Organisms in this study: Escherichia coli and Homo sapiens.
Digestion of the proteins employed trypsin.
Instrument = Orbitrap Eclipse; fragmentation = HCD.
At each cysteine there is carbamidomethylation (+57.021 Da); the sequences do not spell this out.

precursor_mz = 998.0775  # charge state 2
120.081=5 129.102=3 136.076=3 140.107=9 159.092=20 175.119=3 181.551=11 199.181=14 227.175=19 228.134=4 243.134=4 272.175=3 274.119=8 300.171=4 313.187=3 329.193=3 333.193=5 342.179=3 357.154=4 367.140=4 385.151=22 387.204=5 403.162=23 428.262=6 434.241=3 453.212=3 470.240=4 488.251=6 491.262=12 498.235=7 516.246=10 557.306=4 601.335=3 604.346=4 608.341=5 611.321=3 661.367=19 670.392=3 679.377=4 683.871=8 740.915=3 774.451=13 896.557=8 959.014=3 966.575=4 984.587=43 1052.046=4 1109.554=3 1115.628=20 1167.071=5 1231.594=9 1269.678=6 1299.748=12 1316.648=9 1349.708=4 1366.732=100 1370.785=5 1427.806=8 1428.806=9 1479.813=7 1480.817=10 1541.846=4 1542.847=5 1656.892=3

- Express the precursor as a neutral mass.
  The expression (m/z − 1.00728) × 2 evaluates to 1994.140 Da.

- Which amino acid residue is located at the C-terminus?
  Lysine, i.e. K.

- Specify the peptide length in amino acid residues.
  The peptide is 18 residues long.

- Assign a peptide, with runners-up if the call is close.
  LLLNNGAK(prop)MPILGLGTWK
Assignment confidence: 90%

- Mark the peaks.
  333.193 y2 +WK, 434.241 y3 +T, 491.262 y4 +G, 604.346 y5 +L, 661.367 y6 +G, 774.451 y7 +L, 984.587 y9 +PI, 1115.628 y10 +M, 1299.748 y11 +K(prop), 1370.785 y12 +A, 1427.806 y13 +G, 1541.846 y14 +N, 227.175 b2 +LL, 129.102 y1-H2O, 966.575 y9-H2O, 608.341 b6-NH3, 679.377 b7-NH3, 199.181 a2, 228.134 int. GLG, 313.187 int. GAK(prop), 342.179 int. LNN, 357.154 int. NNGA, 387.204 int. AK(prop)M, 159.092 immonium W, 1428.806 y13 iso1, 1542.847 y14 iso1